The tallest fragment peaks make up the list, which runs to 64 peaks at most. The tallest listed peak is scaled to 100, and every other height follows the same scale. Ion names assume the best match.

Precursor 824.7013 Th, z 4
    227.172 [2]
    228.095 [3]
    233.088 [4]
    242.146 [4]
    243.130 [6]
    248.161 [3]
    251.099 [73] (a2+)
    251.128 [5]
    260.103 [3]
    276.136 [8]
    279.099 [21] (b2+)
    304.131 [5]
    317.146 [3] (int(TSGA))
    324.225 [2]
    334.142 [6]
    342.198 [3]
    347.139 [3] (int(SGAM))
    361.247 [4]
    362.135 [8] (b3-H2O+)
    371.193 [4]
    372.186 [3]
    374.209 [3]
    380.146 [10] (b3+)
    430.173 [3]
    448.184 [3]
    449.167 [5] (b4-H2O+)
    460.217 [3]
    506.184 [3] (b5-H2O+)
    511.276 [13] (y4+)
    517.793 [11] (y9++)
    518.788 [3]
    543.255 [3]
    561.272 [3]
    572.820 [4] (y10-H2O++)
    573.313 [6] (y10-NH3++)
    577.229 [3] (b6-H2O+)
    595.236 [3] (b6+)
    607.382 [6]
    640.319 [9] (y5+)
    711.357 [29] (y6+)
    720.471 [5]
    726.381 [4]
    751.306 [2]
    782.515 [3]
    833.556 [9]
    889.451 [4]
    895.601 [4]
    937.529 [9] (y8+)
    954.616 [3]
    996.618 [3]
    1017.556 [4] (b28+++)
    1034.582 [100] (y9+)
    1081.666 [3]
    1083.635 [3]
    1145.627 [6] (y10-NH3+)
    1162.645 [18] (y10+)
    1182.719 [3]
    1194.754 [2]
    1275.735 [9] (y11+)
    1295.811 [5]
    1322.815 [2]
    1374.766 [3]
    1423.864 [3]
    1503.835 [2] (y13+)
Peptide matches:
* DYTSGAMLTGELKKALIEVLQPLIAEHQAR - probable
Modifications: none
Calculated monoisotopic mass: 3294.7646 Da
Precursor error: +3.5 ppm
Bond coverage: 12 of 29
Source protein: Tryptophan--tRNA ligase, cytoplasmic (WARS1, P23381)
Protein positions: 419-448

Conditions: The sample was obtained from Homo sapiens. Digestion enzyme: trypsin. The technique used to fragment the peptides was HCD.